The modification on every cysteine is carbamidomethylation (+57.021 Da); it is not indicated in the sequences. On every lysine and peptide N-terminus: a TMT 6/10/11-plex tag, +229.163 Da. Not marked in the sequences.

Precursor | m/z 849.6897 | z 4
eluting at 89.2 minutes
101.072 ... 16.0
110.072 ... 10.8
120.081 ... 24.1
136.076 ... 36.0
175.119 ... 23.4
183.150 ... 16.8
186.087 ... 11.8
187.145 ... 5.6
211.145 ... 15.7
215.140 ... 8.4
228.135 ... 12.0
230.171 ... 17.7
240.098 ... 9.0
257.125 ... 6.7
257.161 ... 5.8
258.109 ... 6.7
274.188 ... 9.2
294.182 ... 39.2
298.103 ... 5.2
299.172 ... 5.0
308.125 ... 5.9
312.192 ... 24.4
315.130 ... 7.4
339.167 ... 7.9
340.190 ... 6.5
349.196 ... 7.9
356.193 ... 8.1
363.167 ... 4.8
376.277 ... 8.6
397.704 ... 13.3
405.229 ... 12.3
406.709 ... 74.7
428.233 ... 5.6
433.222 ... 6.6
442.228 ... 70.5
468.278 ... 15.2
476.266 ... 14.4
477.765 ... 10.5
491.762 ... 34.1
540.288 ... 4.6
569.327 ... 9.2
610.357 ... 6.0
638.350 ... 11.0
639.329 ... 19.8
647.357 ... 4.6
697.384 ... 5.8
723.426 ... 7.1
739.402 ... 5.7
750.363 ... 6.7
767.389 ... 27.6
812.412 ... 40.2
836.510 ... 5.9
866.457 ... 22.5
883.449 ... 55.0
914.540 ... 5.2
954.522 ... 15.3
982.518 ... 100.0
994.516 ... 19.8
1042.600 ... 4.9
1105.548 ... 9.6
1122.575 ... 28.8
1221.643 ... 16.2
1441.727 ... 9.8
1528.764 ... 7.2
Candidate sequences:
* THTQDAVPLTLGQEFSGYVQQVQYAMVR, probability 99%
Formula: C148[13C]4H236N39[15N]O46S | Calculated monoisotopic mass: 3394.7183 Da | Error: +3.4 ppm | Backbone bonds with an ion: 20 of 27 | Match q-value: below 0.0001 | Protein: Fumarate hydratase, mitochondrial (Fh, P97807) | Species: Mus musculus | Neutral mass: 3394.730 Da
Peak identities: b7 982.52, b5^2+ 406.71, b6^2+ 442.23, b6 883.45, b5 812.41, int(PLT-H2O) 294.18, imm Y 136.08, b7^2+ 491.76, y9 1122.58, y6 767.39, int(PLT) 312.19, imm F 120.08, y1 175.12, y7 866.46, y5 639.33, y8 994.52, whole tag 230.17, int(PL-CO) 183.15, y10 1221.64, imm Q 101.07, int(PL) 211.15, a7 954.52, b2 468.28, y4 476.27, b5-H2O^2+ 397.70, y3 405.23, int(VQ) 228.14, int(GQ) 186.09, b10-H2O^2+ 638.35, imm H 110.07, y12 1441.73, y9-NH3 1105.55, y2 274.19, b3 569.33, int(QE-H2O) 240.10, int(LT) 215.14, int(VQQ) 356.19, b4^2+ 349.20, int(QDA) 315.13, y13 1528.76, int(QE) 258.11, y6-NH3 750.36, int(QQ) 257.13, b6-H2O^2+ 433.22, b4-H2O^2+ 340.19, int(PLTLGQ) 610.36, int(SGY) 308.13, b4 697.38, y2-NH3 257.16, int(LT-CO) 187.15, int(LGQ) 299.17, int(QYA) 363.17, b8^2+ 540.29, b10^2+ 647.36

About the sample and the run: The analysed material came from Mus musculus. Protease used: trypsin. For these measurements the instrument was Q Exactive HF.